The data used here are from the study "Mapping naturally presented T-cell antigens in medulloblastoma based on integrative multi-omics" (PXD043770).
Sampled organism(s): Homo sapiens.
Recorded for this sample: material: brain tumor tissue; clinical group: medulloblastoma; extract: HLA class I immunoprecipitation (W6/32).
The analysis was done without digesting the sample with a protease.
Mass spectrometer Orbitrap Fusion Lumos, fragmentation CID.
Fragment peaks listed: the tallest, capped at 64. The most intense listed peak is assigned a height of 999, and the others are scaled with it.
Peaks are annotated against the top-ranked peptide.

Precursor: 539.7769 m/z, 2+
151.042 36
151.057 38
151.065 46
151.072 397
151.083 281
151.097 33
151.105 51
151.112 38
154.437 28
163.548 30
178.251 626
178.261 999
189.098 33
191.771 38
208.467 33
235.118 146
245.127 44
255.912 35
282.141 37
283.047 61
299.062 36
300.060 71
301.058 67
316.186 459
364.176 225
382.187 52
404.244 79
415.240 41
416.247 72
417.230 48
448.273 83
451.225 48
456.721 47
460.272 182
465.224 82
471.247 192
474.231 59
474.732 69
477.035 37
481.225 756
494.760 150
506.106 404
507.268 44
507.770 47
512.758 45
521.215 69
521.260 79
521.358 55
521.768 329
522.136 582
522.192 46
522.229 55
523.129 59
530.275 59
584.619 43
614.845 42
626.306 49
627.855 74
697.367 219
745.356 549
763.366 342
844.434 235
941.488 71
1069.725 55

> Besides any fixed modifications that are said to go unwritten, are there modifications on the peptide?
None.

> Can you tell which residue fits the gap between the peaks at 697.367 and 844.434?
Here the gap is 147.067, a match for phenylalanine (F) with its residue mass of 147.068.

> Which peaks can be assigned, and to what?
| m/z | ion |
|---|---|
| 316.186 | y3 |
| 697.367 | y6 |
| 844.434 | y7 |
| 941.488 | y8 |
| 471.247 | y8^2 |
| 235.118 | b2 |
| 382.187 | b3 |
| 626.306 | b5 |
| 763.366 | b6 |
| 474.231 | b8^2 |
| 364.176 | b3-H2O |
| 745.356 | b6-H2O |
| 465.224 | b8-H2O^2 |
| 474.732 | b8^2+i |

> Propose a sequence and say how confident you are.
1) HPFPFHPSL | 99%